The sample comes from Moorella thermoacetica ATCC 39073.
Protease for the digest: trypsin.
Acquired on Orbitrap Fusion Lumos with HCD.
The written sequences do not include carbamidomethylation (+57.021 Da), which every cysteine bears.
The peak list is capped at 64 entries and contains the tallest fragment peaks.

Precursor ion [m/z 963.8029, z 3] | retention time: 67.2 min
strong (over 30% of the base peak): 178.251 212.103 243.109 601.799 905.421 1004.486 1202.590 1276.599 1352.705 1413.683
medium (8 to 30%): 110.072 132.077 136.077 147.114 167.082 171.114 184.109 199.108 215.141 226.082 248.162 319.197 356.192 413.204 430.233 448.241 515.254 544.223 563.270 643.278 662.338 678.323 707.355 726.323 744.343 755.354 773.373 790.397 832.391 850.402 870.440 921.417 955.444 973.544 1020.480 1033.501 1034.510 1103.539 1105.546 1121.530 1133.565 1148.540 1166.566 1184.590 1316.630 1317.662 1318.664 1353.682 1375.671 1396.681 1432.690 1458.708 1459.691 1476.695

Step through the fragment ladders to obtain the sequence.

The 3+ precursor ion, m/z 963.8029, has neutral mass 2888.387 Da.

y-ion series, C-terminus onward, starting at 19.018 (water plus a proton):
y1 147.114: +128.096 = K
y2 248.162: +101.048 = T
y3 319.197: +71.035 = A
y4 448.241: +129.044 = E
y5 563.270: +115.029 = D
y6 662.338: +99.068 = V
y7 790.397: +128.059 = Q
y8 905.421: +115.024 = D
y9 1004.486: +99.065 = V
y10 1105.546: +101.060 = T
y11 1202.590: +97.044 = P
y12 1316.630: +114.040 = N
y13 1413.683: +97.053 = P
Final y -> MH+: 1475.71 = an unassigned stretch

The b ladder begins at 1.007 (a proton) and is read from the N-terminus:
b2 243.109: +242.102 = possibly N + Q
b3 356.192: +113.083 = L/I
b? 870.440: +514.248 = an unassigned stretch
b? 1033.501: +163.061 = Y
b? 1148.540: +115.039 = D
b? 1276.599: +128.059 = Q
b? 1375.671: +99.072 = V

Joining the ladders at b 1375.671 and y 1413.683: 101.05 = T

Combined: [242.102]L[514.248]YDQVTPNPTVDQVDEATK. These steps give only the mass of each gap. Read L as L or I.

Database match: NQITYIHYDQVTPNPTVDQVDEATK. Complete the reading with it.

242.102 Da is NQ, whose residues add up to 242.102.
514.248 Da is TYIH, whose residues add up to 514.254.
The whole peptide comes to 2888.383 Da, against 2888.387 measured.

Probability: 99%
Fragment annotation: y1 at 147.114, y2 at 248.162, y3 at 319.197, y4 at 448.241, y5 at 563.270, y6 at 662.338, y7 at 790.397, y8 at 905.421, y9 at 1004.486, y10 at 1105.546, y11 at 1202.590, y11²⁺ at 601.799, y12 at 1316.630, y13 at 1413.683, y13²⁺ at 707.355, b2 at 243.109, b3 at 356.192, b7 at 870.440, b8 at 1033.501, b9 at 1148.540, b10 at 1276.599, b11 at 1375.671, b12 at 1476.695, y4-H2O at 430.233, y7-NH3 at 773.373, y11-H2O at 1184.590, y13-NH3 at 1396.681, b2-NH3 at 226.082, b12-H2O at 1458.708, b12-NH3 at 1459.691, internal TP-CO at 171.114, internal PN-CO at 184.109, internal TP at 199.108, internal PN at 212.103, internal IT at 215.141, internal PTVD at 413.204, imm H at 110.072, imm Y at 136.077, b8 13C at 1034.510